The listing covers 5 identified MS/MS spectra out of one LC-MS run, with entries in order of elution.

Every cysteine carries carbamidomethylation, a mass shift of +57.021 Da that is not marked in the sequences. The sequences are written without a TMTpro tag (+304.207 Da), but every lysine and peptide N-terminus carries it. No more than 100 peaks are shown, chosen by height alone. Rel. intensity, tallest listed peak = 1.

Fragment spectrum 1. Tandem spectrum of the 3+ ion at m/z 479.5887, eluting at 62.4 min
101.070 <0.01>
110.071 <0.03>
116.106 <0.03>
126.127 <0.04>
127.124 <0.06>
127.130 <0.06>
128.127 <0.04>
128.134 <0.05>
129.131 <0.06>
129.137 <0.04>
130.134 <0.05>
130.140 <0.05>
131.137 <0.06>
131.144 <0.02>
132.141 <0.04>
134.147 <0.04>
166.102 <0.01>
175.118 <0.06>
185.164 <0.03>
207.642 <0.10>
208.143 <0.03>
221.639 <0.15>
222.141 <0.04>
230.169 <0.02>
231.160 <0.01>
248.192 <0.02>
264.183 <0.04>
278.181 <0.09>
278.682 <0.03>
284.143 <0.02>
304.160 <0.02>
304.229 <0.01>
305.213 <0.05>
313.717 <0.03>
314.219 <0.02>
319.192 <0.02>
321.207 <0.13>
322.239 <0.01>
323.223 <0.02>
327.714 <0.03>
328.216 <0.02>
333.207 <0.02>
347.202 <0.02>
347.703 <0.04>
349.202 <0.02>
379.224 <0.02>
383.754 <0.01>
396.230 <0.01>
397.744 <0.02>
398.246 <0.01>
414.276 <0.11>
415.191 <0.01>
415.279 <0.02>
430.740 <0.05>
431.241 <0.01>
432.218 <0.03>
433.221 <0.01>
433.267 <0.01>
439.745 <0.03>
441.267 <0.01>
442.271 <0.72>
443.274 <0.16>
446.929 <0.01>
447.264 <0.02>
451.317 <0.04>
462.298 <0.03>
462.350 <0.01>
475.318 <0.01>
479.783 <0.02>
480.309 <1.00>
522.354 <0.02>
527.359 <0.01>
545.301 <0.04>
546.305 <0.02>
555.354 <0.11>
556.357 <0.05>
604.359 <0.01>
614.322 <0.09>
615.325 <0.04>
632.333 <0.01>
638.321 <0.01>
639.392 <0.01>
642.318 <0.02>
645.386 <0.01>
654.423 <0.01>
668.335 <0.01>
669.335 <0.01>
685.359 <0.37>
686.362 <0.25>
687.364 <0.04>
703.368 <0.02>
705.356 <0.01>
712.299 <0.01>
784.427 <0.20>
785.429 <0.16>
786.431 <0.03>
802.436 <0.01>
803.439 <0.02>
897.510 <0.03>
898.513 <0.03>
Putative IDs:
1. HIVAS(ph)LQER | near certain
Mods: phosphorylation on S5
Precursor mass error: -4.6 ppm
Bonds covered: 8 of 8
Ions assigned:
442.271  b1
685.359  y6-H3PO4
686.362  y6-H3PO4 isotope
784.427  y7-H3PO4
443.274  b1 isotope
785.429  y7-H3PO4 isotope
221.639  b1 2+
555.354  b2
414.276  a1
278.181  b2 2+
614.322  y5-H3PO4
175.118  y1
129.131  reporter ion
131.137  reporter ion
127.124  reporter ion
127.130  reporter ion
128.134  reporter ion
305.213  whole tag
556.357  b2 isotope
130.140  reporter ion
130.134  reporter ion
615.325  y5-H3PO4 isotope
132.141  reporter ion
134.147  reporter ion
129.137  reporter ion
128.127  reporter ion
126.127  reporter ion
687.364  y6-H3PO4 2nd isotope
222.141  b1 2+ isotope
545.301  y4
278.682  b2 2+ isotope
432.218  y3
786.431  y7-H3PO4 2nd isotope
897.510  y8-H3PO4
110.071  Imm-H
327.714  b3 2+
898.513  y8-H3PO4 isotope
397.744  b5-H3PO4 2+
415.279  a1 isotope
131.144  reporter ion
546.305  y4 isotope
447.264  parent-H3PO4 3+ isotope
328.216  b3 2+ isotope
304.160  y2
446.929  parent-H3PO4 3+
398.246  b5-H3PO4 2+ isotope
527.359  a2
712.299  y5
101.070  Imm-Q
654.423  b3
415.191  y3-NH3
433.221  y3 isotope

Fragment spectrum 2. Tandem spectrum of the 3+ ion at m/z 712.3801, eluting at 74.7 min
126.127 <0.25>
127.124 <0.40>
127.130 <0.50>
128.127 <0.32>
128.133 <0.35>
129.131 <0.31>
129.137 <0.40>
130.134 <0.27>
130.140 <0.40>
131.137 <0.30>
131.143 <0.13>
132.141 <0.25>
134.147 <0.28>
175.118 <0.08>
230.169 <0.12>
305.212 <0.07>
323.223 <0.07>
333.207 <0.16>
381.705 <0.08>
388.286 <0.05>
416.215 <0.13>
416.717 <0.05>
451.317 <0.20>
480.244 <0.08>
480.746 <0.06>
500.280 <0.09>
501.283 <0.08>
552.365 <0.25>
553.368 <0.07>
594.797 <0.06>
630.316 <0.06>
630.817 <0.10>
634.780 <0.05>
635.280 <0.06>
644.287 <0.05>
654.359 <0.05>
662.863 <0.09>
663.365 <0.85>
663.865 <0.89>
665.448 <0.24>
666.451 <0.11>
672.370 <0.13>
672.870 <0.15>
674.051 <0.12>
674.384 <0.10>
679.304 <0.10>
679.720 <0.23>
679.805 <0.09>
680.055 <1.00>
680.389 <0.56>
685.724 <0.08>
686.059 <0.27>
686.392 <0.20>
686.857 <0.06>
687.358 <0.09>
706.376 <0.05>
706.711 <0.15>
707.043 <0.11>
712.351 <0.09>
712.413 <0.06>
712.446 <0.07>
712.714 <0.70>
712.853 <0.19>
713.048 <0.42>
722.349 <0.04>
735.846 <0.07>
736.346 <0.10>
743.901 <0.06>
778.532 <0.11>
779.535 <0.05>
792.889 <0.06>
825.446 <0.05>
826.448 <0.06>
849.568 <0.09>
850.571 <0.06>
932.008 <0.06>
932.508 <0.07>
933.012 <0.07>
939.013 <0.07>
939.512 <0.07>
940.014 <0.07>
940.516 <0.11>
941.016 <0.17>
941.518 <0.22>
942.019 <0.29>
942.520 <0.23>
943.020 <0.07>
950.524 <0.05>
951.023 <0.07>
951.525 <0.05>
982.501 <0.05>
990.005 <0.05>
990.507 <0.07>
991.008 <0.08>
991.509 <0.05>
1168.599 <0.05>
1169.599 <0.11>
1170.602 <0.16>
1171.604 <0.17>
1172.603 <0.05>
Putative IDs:
1. GERDS(ph)QTQAILTK | near certain
Mods: phosphorylation on S5
Precursor mass error: -4.5 ppm
Bonds covered: 6 of 12
Ions assigned:
127.130  reporter ion
127.124  reporter ion
129.137  reporter ion
130.140  reporter ion
128.133  reporter ion
128.127  reporter ion
129.131  reporter ion
131.137  reporter ion
134.147  reporter ion
130.134  reporter ion
132.141  reporter ion
552.365  y2
126.127  reporter ion
665.448  y3
679.720  parent-H3PO4 3+
451.317  y1
706.711  parent-NH3 3+
131.143  reporter ion
416.215  b5-H3PO4 2+
666.451  y3 isotope
778.532  y4
707.043  parent-NH3 3+ isotope
736.346  b10 2+ isotope
679.304  b9 2+
679.805  b9 2+ isotope
687.358  b10-H3PO4 2+ isotope
849.568  y5
480.244  b6-H3PO4 2+
381.705  b4 2+
553.368  y2 isotope
305.212  whole tag
735.846  b10 2+
850.571  y5 isotope
635.280  b8-H2O 2+ isotope
480.746  b6-H3PO4 2+ isotope
630.316  b9-H3PO4 2+
686.857  b10-H3PO4 2+
594.797  b8-H3PO4 2+
634.780  b8-H2O 2+
779.535  y4 isotope
706.376  parent-H2O 3+
416.717  b5-H3PO4 2+ isotope

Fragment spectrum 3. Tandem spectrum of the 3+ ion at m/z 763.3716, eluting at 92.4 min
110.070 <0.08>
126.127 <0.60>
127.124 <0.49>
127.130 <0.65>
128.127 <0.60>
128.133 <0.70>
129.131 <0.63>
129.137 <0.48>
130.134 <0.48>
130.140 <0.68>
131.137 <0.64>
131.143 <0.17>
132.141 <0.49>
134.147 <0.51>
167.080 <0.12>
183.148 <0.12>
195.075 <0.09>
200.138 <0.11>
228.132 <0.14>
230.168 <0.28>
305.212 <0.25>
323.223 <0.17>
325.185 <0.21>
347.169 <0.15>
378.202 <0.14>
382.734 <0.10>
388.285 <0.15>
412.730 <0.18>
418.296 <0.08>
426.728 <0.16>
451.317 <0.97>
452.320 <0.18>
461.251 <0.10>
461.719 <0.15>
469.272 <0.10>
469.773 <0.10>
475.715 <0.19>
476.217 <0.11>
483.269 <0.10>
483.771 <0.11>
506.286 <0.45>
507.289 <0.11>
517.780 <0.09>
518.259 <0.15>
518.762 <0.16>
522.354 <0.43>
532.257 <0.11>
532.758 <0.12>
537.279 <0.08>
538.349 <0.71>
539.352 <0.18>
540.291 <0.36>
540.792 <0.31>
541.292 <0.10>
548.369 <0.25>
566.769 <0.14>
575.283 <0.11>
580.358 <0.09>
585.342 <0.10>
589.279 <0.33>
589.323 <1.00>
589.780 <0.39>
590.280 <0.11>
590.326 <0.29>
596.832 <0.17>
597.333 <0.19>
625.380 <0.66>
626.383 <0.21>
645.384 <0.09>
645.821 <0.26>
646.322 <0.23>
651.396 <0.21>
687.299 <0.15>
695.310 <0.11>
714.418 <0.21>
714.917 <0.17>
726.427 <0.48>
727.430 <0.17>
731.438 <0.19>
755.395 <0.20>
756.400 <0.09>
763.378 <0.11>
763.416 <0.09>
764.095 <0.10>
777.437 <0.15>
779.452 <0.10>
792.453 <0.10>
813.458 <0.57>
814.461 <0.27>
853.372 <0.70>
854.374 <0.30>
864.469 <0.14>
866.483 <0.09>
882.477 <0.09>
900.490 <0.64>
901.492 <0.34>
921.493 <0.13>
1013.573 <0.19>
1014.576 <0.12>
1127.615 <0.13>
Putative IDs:
1. SNT(ph)PS(ph)PLNLSSTSSK | near certain
Mods: phosphorylation on T3 and phosphorylation on S5
Precursor mass error: -2.9 ppm
Bonds covered: 10 of 14
Ions assigned:
589.323  b3-H3PO4
451.317  y1
538.349  y2
128.133  reporter ion
853.372  b5-H3PO4
130.140  reporter ion
625.380  y3
127.130  reporter ion
131.137  reporter ion
900.490  y6
129.131  reporter ion
128.127  reporter ion
126.127  reporter ion
813.458  y5
134.147  reporter ion
127.124  reporter ion
132.141  reporter ion
726.427  y4
130.134  reporter ion
129.137  reporter ion
506.286  b2
901.492  y6 isotope
854.374  b5-H3PO4 isotope
590.326  b3-H3PO4 isotope
814.461  y5 isotope
305.212  whole tag
626.383  y3 isotope
325.185  PLN internal
1013.573  y7
539.352  y2 isotope
452.320  y1 isotope
727.430  y4 isotope
131.143  reporter ion
687.299  b3
1127.615  y8
1014.576  y7 isotope
507.289  b2 isotope
882.477  y6-H2O

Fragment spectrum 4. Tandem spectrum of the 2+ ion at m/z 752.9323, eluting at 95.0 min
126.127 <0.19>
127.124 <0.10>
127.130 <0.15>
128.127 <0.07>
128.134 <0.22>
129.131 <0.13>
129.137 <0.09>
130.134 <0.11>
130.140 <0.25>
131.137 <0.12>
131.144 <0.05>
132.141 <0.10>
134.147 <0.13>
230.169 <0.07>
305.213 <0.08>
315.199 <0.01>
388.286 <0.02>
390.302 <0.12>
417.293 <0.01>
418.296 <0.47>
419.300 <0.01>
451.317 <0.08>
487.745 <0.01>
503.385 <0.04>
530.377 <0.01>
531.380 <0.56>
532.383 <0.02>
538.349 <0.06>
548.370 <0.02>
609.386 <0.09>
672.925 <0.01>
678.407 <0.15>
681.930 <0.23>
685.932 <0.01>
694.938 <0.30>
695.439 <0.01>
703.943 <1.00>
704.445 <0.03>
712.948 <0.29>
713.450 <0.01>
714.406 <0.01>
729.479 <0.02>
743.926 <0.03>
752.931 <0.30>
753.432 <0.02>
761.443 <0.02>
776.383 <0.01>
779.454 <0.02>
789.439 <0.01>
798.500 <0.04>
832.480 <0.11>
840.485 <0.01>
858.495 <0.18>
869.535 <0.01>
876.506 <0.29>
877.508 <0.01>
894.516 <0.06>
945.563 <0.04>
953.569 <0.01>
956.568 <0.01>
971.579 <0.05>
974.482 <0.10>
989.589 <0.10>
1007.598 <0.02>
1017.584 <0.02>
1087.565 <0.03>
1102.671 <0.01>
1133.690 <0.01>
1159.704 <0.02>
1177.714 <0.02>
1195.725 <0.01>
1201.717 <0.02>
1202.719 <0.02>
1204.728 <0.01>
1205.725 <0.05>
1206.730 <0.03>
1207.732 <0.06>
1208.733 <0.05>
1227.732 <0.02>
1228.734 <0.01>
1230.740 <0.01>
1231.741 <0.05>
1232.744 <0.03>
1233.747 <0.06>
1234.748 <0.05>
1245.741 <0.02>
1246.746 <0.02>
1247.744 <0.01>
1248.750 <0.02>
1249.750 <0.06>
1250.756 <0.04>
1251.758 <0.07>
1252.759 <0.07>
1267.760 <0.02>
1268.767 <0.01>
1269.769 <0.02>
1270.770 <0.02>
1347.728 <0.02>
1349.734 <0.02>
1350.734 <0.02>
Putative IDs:
1. IIPTS(ph)ASK | near certain
Mods: phosphorylation on S5
Precursor mass error: -3.9 ppm
Bonds covered: 6 of 7
Ions assigned:
703.943  parent-H3PO4 2+
531.380  b2
418.296  b1
752.931  parent 2+
876.506  y6-H3PO4
130.140  reporter ion
128.134  reporter ion
126.127  reporter ion
678.407  y4-H3PO4
127.130  reporter ion
134.147  reporter ion
129.131  reporter ion
131.137  reporter ion
390.302  a1
130.134  reporter ion
989.589  y7-H3PO4
974.482  y6
127.124  reporter ion
132.141  reporter ion
129.137  reporter ion
609.386  y3
305.213  whole tag
451.317  y1
128.127  reporter ion
538.349  y2
131.144  reporter ion
503.385  a2
798.500  b5-H3PO4
704.445  parent-H3PO4 2+ isotope
743.926  parent-H2O 2+
1087.565  y7
779.454  y5-H3PO4
729.479  b4
753.432  parent 2+ isotope
532.383  b2 isotope
869.535  b6-H3PO4
487.745  y6 2+
877.508  y6-H3PO4 isotope
776.383  y4
956.568  b7-H3PO4
419.300  b1 isotope

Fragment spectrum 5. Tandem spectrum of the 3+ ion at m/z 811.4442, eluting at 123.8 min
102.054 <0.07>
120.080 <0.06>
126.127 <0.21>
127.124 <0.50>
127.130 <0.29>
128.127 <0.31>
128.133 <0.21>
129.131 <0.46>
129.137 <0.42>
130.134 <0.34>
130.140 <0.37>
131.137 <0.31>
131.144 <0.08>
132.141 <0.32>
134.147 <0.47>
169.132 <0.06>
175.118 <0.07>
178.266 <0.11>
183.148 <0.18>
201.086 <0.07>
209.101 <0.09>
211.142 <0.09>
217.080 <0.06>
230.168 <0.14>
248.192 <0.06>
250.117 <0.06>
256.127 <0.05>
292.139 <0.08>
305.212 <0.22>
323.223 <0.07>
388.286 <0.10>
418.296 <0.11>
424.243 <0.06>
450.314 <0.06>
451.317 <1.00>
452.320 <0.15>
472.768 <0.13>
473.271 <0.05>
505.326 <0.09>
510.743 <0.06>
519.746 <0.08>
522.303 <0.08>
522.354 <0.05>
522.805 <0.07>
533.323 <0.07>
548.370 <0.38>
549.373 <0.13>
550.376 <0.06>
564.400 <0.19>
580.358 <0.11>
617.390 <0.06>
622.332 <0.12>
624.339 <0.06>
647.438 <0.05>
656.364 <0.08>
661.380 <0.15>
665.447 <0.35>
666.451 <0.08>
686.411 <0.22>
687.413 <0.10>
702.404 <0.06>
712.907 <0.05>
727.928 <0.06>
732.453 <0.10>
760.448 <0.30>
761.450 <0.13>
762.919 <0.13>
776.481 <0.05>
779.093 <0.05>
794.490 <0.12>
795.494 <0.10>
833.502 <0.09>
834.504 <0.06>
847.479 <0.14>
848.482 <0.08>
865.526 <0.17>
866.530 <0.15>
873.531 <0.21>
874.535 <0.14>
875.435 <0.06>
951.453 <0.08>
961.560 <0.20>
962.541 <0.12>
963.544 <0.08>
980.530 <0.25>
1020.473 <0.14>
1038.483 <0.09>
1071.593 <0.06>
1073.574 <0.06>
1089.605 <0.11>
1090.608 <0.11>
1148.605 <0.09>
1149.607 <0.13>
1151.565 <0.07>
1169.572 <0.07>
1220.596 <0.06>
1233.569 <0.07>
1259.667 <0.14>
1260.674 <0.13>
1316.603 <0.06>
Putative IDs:
1. IDGAVISEST(ph)PIAETIK | very likely
Mods: phosphorylation on T10
Precursor mass error: -0.0 ppm
Bonds covered: 11 of 16
Ions assigned:
451.317  y1
127.124  reporter ion
134.147  reporter ion
129.131  reporter ion
129.137  reporter ion
130.140  reporter ion
665.447  y3
130.134  reporter ion
132.141  reporter ion
128.127  reporter ion
131.137  reporter ion
760.448  b5
127.130  reporter ion
305.212  whole tag
126.127  reporter ion
873.531  b6
128.133  reporter ion
564.400  y2
865.526  y5
661.380  b4
452.320  y1 isotope
866.530  y5 isotope
1259.667  b10-H3PO4
874.535  b6 isotope
761.450  b5 isotope
1260.674  b10-H3PO4 isotope
794.490  y4
418.296  b1
1090.608  b8 isotope
1089.605  b8
795.494  y4 isotope
732.453  a5
505.326  a2
131.144  reporter ion
666.451  y3 isotope
533.323  b2
102.054  Imm-E
1071.593  b8-H2O
647.438  y3-H2O
776.481  y4-H2O

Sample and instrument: TMT-labelled peptides enriched for phosphopeptides (pS/pT/pY), fractionated, analysed by LC-MS with a 180 min gradient. Recorded for this sample: fraction: 6. The proteins had been digested by trypsin. Fragmentation was carried out by HCD.